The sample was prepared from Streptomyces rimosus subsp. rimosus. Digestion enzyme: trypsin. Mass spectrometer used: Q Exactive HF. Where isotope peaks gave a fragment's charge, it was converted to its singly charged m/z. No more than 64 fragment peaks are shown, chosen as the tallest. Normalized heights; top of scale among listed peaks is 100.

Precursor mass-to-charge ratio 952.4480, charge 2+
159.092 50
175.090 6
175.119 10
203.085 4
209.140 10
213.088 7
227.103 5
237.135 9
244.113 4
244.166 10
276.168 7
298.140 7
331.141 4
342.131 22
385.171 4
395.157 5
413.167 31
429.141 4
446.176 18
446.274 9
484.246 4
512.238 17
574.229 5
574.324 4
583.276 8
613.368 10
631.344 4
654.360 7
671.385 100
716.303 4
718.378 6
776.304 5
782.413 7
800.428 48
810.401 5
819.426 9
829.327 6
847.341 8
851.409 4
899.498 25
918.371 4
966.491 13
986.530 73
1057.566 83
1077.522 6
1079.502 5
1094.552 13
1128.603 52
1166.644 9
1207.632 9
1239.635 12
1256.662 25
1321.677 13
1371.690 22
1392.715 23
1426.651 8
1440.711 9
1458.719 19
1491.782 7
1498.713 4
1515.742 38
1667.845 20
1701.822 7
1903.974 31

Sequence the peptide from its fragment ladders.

A precursor at m/z 952.4480 with charge 2+ means a neutral mass of 1902.881 Da.

Starting from water plus a proton (19.018), the y series reads from the C-terminus:
y1 175.119: +156.101 = R
y2 276.168: +101.049 = T
y4 446.274: +170.106 = tentatively A + V, or G + L/I, order unknown
y6 671.385: +225.111 = tentatively P + Q, order unknown
y7 800.428: +129.043 = E
y8 899.498: +99.070 = V
y9 986.530: +87.032 = S
y10 1057.566: +71.036 = A
y11 1128.603: +71.037 = A
y12 1256.662: +128.059 = Q
y13 1371.690: +115.028 = D
y14 1458.719: +87.029 = S
y15 1515.742: +57.023 = G
y16 1701.822: +186.080 = W
From the last y ion up to MH+: 202.07 = tentatively A + M, or D + S, order unknown

b ladder (N-terminus first), start = proton (1.007):
b2 203.085: +202.078 = tentatively A + M, or D + S, or T + T, order unknown
b ion 776.304: +573.219 = a gap of unknown composition
b ion 847.341: +71.037 = A
b ion 918.371: +71.030 = A

Partial sequence: (202.078 Da)WGSDQAASVE(225.111 Da)(170.106 Da)TR.

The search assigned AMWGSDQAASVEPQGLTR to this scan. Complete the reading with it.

AM weighs 202.078, for the gap of 202.078.
PQ weighs 225.111, for the gap of 225.111.
GL weighs 170.106, for the gap of 170.106.
The peptide's calculated mass is 1902.889 Da.

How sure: 0.99
Marked peaks:
mz,ion
159.09,imm(W)
175.09,a2
175.12,y1
203.09,b2
227.10,EP internal
276.17,y2
331.14,WGS internal
446.27,y4
654.36,y6-NH3
671.39,y6
776.30,b7
782.41,y7-H2O
800.43,y7
829.33,b8-H2O
847.34,b8
851.41,y16^2
899.50,y8
918.37,b9
986.53,y9
1057.57,y10
1128.60,y11
1239.64,y12-NH3
1256.66,y12
1371.69,y13
1440.71,y14-H2O
1458.72,y14
1498.71,y15-NH3
1515.74,y15
1701.82,y16